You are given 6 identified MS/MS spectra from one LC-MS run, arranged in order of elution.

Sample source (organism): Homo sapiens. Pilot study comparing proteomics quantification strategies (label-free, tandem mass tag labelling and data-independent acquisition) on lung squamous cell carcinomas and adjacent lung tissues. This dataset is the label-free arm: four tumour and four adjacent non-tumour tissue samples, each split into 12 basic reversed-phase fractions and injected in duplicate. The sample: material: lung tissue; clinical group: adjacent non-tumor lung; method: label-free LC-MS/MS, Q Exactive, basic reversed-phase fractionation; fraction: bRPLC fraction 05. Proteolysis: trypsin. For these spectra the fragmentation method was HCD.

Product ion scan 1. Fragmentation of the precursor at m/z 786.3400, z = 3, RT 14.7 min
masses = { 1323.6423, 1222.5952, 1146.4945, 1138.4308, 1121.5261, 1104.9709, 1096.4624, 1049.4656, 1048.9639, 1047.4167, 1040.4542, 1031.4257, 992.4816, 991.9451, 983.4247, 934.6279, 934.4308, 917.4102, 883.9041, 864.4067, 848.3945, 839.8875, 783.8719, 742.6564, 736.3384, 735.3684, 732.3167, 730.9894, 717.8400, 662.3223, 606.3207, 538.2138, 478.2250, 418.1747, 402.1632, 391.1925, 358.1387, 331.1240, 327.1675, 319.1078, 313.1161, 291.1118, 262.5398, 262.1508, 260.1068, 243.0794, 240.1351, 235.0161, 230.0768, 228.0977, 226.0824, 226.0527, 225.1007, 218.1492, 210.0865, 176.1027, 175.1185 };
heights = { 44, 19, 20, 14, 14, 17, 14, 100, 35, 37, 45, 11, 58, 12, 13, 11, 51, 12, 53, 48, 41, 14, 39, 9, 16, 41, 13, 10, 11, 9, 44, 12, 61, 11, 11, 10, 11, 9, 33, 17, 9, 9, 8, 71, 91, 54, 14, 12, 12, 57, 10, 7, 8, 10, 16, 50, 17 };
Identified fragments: 175.12 y1; 262.15 y2; 391.19 y3; 478.23 y4; 606.32 y5; 735.37 y6; 864.41 y7; 1222.60 y10; 1323.64 y11; 662.32 y11(2+); 783.87 y13(2+); 848.39 y14(2+); 883.90 y15(2+); 934.43 y16(2+); 991.95 y17(2+); 1049.47 y18(2+); 742.66 y19(3+); 260.11 b2; 717.84 y12-H2O(2+); 839.89 y14-NH3(2+); 983.42 y17-NH3(2+); 1040.45 y18-H2O(2+); 1104.97 y19-NH3(2+); 243.08 b2-NH3
Call: MQN(+0.98)DTAENETTEKEEKSESR, probability 0.90; alternatively MQNDTAENETTEKEEKSESR at M+1, probability 0.05
Mods: deamidation on N3
Elemental formula: C91H149N27O44S
Calculated mass: 2355.9972 Da
Share of listed intensity explained: 61%
Order not shown by the fragments: N8-E9, T11-K13

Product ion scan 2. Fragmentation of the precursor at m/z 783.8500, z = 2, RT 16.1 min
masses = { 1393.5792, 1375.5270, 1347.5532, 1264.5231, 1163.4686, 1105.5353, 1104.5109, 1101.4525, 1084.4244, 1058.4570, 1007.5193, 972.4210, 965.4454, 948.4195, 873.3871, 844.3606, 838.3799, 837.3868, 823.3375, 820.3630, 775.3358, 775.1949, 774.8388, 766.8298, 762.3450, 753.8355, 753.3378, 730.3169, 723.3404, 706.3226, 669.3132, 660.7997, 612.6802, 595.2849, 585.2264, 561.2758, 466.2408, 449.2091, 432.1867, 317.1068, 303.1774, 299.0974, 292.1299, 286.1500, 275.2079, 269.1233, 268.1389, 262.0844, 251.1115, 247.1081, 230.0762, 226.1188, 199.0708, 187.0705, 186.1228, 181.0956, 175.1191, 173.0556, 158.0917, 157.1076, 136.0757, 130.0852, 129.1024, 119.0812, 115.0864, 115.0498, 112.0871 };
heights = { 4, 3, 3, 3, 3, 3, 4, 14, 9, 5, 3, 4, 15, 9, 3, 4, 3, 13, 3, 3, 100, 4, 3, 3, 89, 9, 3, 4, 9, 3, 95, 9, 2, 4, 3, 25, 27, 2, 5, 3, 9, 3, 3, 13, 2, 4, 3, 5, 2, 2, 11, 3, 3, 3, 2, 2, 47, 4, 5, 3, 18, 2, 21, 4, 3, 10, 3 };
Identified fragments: 175.12 y1; 303.18 y2; 466.24 y3; 595.28 y4; 723.34 y5; 837.39 y6; 965.45 y7; 561.28 y8(2+); 669.31 y10(2+); 115.05 b1; 230.08 b2; 317.11 b3; 730.32 b6; 844.36 b7; 972.42 b8; 1101.45 b9; 1264.52 b10; 157.11 y1-H2O; 158.09 y1-NH3; 286.15 y2-NH3; 449.21 y3-NH3; 706.32 y5-NH3; 820.36 y6-NH3; 948.42 y7-NH3; 1104.51 y8-NH3; 660.80 y10-NH3(2+); 299.10 b3-H2O; 585.23 b5-NH3; 1084.42 b9-NH3; 774.84 precursor-H2O(2+); 775.34 precursor-NH3(2+); 292.13 int. YQ; 112.09 R-NH3 immonium; 136.08 Y immonium
Call: (+43.01)-ADSERQNQEYQR, probability 0.99
Mods: carbamylation on the N-terminus
Elemental formula: C61H95N23O26
Calculated mass: 1565.6819 Da
Share of listed intensity explained: 70%
Order not shown by the fragments: none

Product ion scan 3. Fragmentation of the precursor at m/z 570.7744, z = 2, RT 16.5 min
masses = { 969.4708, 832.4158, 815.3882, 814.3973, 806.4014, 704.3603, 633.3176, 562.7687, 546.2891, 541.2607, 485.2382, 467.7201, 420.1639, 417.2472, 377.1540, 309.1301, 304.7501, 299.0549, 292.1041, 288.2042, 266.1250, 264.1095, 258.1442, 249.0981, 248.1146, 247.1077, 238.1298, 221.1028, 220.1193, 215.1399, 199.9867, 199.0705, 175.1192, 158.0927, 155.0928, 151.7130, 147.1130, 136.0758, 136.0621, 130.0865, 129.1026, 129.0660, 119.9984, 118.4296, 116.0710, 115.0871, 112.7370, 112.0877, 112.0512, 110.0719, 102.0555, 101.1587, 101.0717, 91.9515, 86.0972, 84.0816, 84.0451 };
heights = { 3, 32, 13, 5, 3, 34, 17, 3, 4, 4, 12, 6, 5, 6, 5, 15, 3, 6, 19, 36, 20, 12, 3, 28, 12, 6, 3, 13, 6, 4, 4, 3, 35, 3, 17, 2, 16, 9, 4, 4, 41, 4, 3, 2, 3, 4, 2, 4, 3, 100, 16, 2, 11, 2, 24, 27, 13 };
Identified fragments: 175.12 y1; 288.20 y2; 417.25 y3; 546.29 y4; 633.32 y5; 704.36 y6; 832.42 y7; 969.47 y8; 485.24 y8(2+); 309.13 b2; 158.09 y1-NH3; 814.40 y7-H2O; 815.39 y7-NH3; 292.10 b2-NH3; 420.16 b3-NH3; 238.13 int. HQ-CO; 266.13 int. HQ; 84.05 E-H2O immonium; 86.10 L/I immonium; 101.07 Q immonium; 102.06 E immonium; 110.07 H immonium; 112.09 R-NH3 immonium
Call: (+43.01)-QHQASEEIR, probability 0.99
Mods: carbamylation on the N-terminus
Elemental formula: C45H73N17O18
Calculated mass: 1139.5319 Da
Share of listed intensity explained: 62%
Order not shown by the fragments: none

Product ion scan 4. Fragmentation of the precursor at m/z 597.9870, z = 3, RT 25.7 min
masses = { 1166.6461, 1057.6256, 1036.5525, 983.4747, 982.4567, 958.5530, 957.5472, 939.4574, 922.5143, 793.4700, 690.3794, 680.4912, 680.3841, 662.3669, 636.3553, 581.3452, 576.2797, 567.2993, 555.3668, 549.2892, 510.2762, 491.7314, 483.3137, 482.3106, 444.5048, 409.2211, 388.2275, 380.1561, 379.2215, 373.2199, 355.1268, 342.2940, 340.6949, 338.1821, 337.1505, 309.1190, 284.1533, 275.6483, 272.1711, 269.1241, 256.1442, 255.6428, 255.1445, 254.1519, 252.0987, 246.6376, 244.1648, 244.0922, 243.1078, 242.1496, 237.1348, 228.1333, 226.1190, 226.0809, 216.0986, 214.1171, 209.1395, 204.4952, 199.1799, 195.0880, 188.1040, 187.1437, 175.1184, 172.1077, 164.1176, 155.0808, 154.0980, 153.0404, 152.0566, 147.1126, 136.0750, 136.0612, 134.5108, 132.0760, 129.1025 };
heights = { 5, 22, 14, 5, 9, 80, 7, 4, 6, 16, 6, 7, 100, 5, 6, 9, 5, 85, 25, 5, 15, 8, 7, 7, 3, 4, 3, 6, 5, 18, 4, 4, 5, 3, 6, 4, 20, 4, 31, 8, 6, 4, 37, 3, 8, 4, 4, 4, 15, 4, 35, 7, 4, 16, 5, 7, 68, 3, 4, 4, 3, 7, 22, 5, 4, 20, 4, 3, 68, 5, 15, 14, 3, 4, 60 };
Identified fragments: 175.12 y1; 272.17 y2; 373.22 y3; 510.28 y4; 255.64 y4(2+); 567.30 y5; 284.15 y5(2+); 680.38 y6; 340.69 y6(2+); 793.47 y7; 922.51 y8; 1036.55 y9; 172.11 b1; 255.14 y2-NH3; 246.64 y4-H2O(2+); 549.29 y5-H2O; 662.37 y6-H2O; 388.23 y7-H2O(2+); 269.12 b2-NH3; 982.46 b8-NH3; 491.73 b8-NH3(2+); 409.22 int. LGHT
Call: (+43.01)-KNQTLQNEILGHTPR, probability 0.99
Mods: carbamylation on the N-terminus
Elemental formula: C75H126N26O25
Calculated mass: 1790.9387 Da
Share of listed intensity explained: 40%
Order not shown by the fragments: N2-Q6

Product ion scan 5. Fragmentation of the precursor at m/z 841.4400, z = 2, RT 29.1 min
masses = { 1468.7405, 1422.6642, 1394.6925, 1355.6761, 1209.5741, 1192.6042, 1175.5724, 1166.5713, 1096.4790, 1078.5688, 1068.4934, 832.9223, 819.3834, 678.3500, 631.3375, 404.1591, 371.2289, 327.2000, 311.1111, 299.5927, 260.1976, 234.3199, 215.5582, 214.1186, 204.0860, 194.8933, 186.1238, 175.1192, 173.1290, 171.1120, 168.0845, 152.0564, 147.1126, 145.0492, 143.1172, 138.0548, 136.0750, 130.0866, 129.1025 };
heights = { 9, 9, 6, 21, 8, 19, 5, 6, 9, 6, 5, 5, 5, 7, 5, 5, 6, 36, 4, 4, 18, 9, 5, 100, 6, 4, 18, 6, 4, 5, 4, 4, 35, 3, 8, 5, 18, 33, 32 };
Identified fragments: 147.11 y1; 260.20 y2; 631.34 y5; 1078.57 y8; 1192.60 y9; 1355.68 y10; 678.35 y10(2+); 1468.74 y11; 214.12 b2; 327.20 b3; 1422.66 b11; 129.10 y1-H2O; 130.09 y1-NH3; 371.23 y3-H2O; 1175.57 y9-NH3; 186.12 a2; 832.92 precursor-NH3(2+); 136.08 Y immonium
Call: (+43.01)-AVLYNYRQNQELK, probability 0.99
Mods: carbamylation on the N-terminus
Elemental formula: C74H116N22O23
Calculated mass: 1680.8584 Da
Share of listed intensity explained: 77%
Order not shown by the fragments: A1-V2, Y6-Q8, N9-E11

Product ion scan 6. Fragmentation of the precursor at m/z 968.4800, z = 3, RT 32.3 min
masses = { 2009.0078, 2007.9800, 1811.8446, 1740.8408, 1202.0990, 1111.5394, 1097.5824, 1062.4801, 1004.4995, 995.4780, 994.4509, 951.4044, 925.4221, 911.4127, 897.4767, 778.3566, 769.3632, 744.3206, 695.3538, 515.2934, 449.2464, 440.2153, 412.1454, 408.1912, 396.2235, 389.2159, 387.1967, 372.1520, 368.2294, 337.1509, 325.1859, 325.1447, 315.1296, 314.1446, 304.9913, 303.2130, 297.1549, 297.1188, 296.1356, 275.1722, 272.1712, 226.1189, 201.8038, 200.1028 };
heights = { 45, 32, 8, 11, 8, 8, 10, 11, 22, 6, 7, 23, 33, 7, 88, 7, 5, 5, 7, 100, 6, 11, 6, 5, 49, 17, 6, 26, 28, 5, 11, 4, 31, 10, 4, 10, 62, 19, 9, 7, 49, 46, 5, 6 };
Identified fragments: 303.21 y2; 515.29 y4; 897.48 y8; 449.25 y8(2+); 1097.58 y10; 1740.84 y16; 1811.84 y17; 2007.98 y19; 1004.50 y19(2+); 1202.10 y23(2+); 315.13 b3; 372.15 b4; 995.48 y19-H2O(2+); 297.12 b3-H2O; 778.36 b8-H2O; 200.10 int. AQ; 226.12 int. QP; 297.15 int. PQA; 314.14 int. QGQ; 325.19 int. PVAG; 396.22 int. PQAV; 440.22 int. PVAGD
Call: DAQGQPQAVPVAGDENEVTVPGLDPDRK at M+1, probability 0.90
Mods: none
Elemental formula: C122H196N36O46
Calculated mass: 2901.4104 Da
Share of listed intensity explained: 66%
Order not shown by the fragments: D1-Q3, P6-V9, P10-V11, G13-V18, T19-V20, P21-D24, P25-D26, R27-K28